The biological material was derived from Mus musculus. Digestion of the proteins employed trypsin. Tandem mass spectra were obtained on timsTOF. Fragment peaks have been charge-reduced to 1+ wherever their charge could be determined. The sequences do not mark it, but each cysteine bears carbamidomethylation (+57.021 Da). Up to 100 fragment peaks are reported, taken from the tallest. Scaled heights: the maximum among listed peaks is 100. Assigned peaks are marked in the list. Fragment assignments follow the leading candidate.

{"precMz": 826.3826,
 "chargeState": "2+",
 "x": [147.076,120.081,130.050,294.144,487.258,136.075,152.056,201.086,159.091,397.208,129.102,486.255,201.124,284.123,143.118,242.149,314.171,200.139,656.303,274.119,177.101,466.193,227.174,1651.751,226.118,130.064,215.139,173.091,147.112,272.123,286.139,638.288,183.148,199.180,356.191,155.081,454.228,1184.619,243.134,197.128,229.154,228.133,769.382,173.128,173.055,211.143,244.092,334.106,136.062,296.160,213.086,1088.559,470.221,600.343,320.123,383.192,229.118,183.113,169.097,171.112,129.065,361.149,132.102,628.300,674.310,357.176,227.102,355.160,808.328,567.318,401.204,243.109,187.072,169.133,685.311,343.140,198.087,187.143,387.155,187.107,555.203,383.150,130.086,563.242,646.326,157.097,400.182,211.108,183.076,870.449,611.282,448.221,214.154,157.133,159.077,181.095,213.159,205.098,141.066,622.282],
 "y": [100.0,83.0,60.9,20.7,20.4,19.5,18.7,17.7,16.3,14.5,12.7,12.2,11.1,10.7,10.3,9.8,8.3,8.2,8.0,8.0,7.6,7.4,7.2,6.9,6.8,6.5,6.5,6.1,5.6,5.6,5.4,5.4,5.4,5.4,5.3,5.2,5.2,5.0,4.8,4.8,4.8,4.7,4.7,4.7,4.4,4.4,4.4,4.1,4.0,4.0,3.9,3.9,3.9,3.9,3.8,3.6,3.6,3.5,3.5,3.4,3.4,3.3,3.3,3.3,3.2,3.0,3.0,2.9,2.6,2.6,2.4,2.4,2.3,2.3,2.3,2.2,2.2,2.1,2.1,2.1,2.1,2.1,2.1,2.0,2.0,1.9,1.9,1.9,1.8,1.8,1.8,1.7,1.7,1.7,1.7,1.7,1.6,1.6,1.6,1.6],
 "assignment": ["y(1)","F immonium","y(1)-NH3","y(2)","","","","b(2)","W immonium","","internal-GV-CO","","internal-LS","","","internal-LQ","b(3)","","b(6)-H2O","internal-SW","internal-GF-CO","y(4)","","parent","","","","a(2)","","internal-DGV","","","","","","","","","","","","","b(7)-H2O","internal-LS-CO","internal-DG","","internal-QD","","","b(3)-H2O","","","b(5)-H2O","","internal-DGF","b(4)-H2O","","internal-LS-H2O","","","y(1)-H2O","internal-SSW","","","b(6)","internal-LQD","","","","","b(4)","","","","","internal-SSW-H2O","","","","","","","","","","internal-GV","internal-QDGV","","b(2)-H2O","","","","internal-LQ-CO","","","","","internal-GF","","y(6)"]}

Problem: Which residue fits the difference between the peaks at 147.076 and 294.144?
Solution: Peak-to-peak difference 147.068; matches phenylalanine (F), residue mass 147.068.

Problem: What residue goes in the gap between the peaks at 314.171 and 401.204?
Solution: The match is serine (S): gap 87.033, residue mass 87.032.

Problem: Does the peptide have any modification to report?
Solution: No modifications to list.

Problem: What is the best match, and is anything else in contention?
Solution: EALSSWLQDGVDGFQ, 99%

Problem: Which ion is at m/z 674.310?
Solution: You are looking at b(6) at m/z 674.310, which corresponds to the first 6 residues (EALSSW), charge 1+.

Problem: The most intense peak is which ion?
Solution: Peak at m/z 147.076, assigned y(1): the last residue (Q), charge 1+.

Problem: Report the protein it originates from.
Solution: Amino acid transporter heavy chain SLC3A2 (Slc3a2, P10852), residues 226 to 240.